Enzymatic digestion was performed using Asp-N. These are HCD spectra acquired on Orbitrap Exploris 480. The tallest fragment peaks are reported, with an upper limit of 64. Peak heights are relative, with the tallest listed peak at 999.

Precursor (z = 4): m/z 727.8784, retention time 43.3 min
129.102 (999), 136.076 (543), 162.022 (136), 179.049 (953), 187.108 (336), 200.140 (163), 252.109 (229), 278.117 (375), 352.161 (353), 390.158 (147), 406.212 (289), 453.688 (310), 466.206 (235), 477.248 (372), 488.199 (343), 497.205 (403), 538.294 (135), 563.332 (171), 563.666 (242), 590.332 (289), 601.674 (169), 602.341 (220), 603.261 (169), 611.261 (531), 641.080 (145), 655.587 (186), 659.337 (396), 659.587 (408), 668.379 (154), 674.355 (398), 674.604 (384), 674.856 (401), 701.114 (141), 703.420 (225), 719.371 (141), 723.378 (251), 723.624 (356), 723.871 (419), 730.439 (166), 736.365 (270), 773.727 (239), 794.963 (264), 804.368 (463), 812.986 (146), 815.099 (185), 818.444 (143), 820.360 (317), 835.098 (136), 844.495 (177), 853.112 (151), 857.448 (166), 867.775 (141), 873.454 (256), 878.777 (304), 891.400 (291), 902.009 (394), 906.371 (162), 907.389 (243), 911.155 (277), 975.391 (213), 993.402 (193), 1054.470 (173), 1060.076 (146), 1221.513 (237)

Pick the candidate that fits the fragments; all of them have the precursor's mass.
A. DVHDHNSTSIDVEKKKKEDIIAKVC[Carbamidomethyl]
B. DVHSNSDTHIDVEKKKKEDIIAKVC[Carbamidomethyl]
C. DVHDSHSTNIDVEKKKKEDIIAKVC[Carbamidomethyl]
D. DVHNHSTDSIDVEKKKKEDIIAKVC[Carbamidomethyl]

Candidate D, DVHNHSTDSIDVEKKKKEDIIAKVC[Carbamidomethyl]. Ion types: b and y; matched: 26 for A, 23 for B, 23 for C and 29 for D.

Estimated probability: 99%
Peak labels: 179.049: y1, 187.108: a2, 200.140: AK internal, 252.109: HN internal, 278.117: y2, 352.161: b3, 406.212: y3, 453.688: b8^2, 466.206: b4, 477.248: y4, 488.199: b9-H2O^2, 497.205: b9^2, 538.294: y9^2, 563.332: y14^3, 563.666: y14^3 isotope, 590.332: y5, 601.674: y15^3, 602.341: y10^2, 603.261: b5, 611.261: b11^2, 668.379: y17^3, 674.355: y23^4, 674.604: y23^4 isotope, 674.856: y23^4 2nd isotope, 703.420: y6, 723.378: precursor-H2O^4, 723.624: precursor-NH3^4, 723.871: precursor-NH3^4 isotope, 730.439: y12^2, 773.727: b20^3, 794.963: y13^2, 815.099: y21^3, 818.444: y7, 835.098: b22^3, 844.495: y14^2, 853.112: y22^3, 902.009: y15^2, 906.371: b8, 975.391: b9-H2O, 993.402: b9, 1221.513: b11